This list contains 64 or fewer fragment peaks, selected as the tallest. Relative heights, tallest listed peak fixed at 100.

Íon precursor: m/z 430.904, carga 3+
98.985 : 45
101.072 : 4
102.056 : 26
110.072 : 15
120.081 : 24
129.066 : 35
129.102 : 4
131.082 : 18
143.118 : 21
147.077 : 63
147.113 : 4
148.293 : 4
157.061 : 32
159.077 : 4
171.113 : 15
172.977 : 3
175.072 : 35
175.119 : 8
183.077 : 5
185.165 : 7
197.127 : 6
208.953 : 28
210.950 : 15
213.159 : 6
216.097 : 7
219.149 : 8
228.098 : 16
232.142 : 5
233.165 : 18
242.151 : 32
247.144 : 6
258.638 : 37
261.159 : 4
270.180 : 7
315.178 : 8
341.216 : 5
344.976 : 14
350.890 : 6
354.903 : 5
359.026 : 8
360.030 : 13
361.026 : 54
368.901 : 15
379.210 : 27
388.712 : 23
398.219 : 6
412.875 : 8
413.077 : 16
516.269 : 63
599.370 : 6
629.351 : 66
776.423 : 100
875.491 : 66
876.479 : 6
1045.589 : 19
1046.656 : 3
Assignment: SSAGLVFLHFGR [0.99]
Mods: none; Elemental formula: C60H91N17O15; Bond coverage: 9 of 11; Observed mass: 1289.690 Da; Specificity: one end was not made by the enzyme; Order not fixed by the main ion series: G4-L5
Marked peaks:
- 776.42: y6
- 875.49: y7
- 629.35: y5
- 516.27: y4
- 147.08: a2
- 258.64: y4²⁺
- 129.07: internal-AG
- 175.07: b2
- 157.06: b2-H2O
- 242.15: internal-AGL
- 379.21: y3
- 120.08: Imm-F
- 388.71: y6²⁺
- 143.12: internal-GL-CO
- 1045.59: y9
- 131.08: internal-SA-CO
- 233.17: internal-FL-CO
- 228.10: b3-H2O
- 110.07: Imm-H
- 171.11: internal-GL
- 175.12: y1
- 219.15: internal-VF-CO
- 315.18: y5²⁺
- 185.17: internal-LV-CO
- 270.18: internal-GLV
- 216.10: internal-SAG
- 398.22: internal-FLH
- 213.16: internal-LV
- 247.14: internal-VF
- 341.22: internal-AGLV
- 232.14: y2
- 101.07: internal-AG-CO
- 261.16: internal-FL
- 159.08: internal-SA

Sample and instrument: organism=Verticillium dahliae JR2. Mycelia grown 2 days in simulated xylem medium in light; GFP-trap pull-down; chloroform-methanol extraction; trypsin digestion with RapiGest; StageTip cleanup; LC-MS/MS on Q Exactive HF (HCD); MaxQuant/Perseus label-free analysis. Sample details: strain: JR2; material: mycelium; medium: simulated xylem medium; time: 2 days; extract: GFP pull-down eluate. Proteolysis was carried out with trypsin. Recorded on Q Exactive HF. Peaks come from MaxQuant's processed lists, in which most multiply charged fragments are given as 1+.